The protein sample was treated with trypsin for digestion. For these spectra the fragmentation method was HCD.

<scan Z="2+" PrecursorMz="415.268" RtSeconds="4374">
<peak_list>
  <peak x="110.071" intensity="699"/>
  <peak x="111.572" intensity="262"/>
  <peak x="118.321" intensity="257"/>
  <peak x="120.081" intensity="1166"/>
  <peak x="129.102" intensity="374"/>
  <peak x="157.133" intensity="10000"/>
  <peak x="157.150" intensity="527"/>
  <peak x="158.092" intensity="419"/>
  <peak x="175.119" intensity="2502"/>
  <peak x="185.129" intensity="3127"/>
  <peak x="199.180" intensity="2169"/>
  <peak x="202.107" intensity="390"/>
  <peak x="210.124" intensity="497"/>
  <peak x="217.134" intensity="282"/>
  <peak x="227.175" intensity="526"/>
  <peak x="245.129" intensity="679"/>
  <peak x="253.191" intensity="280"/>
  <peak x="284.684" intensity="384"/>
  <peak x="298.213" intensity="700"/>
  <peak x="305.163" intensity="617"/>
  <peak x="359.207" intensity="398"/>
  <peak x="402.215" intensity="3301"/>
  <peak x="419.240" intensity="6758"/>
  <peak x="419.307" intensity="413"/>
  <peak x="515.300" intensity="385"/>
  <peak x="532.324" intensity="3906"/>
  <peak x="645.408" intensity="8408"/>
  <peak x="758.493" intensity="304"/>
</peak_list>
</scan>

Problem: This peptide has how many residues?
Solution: It has 7 residues.

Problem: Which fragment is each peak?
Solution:
y1 +R: 175.119
y3 +PF: 419.240
y4 +I: 532.324
y5 +I: 645.408
y6 +I: 758.493
b2 +AI: 185.129
b3 +I: 298.213
y1-17: 158.092
y2-17: 305.163
y3-17: 402.215
y4-17: 515.300
a2: 157.133
II-28 internal: 199.180
PF-28 internal: 217.134
II internal: 227.175
PF internal: 245.129
immonium F: 120.081

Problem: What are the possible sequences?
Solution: AIIIPFR
Confidence: 99%

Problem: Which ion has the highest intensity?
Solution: m/z 157.133 is due to a2, that is, the first 2 residues (AI), charge 1+, minus CO.

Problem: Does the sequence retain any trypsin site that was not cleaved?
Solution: None present.

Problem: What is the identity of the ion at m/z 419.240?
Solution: The annotation at m/z 419.240 is y3, which stands for the last 3 residues (PFR), charge 1+.

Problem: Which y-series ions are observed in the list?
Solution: y1, y3, y4, y5 and y6.